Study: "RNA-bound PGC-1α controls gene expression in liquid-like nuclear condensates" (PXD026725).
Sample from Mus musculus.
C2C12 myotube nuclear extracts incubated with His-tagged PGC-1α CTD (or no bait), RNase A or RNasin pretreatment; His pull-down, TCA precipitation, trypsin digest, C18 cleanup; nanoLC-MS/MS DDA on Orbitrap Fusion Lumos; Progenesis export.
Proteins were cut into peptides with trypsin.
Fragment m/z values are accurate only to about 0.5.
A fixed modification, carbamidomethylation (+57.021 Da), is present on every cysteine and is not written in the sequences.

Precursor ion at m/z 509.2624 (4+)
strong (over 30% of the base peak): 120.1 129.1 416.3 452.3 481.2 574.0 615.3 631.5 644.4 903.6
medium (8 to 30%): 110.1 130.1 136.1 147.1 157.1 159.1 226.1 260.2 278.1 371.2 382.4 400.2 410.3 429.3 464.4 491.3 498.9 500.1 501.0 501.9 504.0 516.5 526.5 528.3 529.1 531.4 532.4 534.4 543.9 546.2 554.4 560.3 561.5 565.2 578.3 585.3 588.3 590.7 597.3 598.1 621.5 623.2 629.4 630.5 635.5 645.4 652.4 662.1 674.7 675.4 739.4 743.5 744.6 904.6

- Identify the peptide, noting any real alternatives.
  GDKVGASASDGSVCVLDLRK
Match probability: 0.99
Alternative assignments: none

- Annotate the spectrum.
  y1-H2O	129.1
y1	147.1
b4	400.2
y3	416.3
a5	429.3
y7++	452.3
y8++	501.9
b6	528.3
y4	531.4
y10++	574.0
b7	615.3
y11++	631.5
y5	644.4
y5 13C	645.4
y6	743.5
y7	903.6
y7 13C	904.6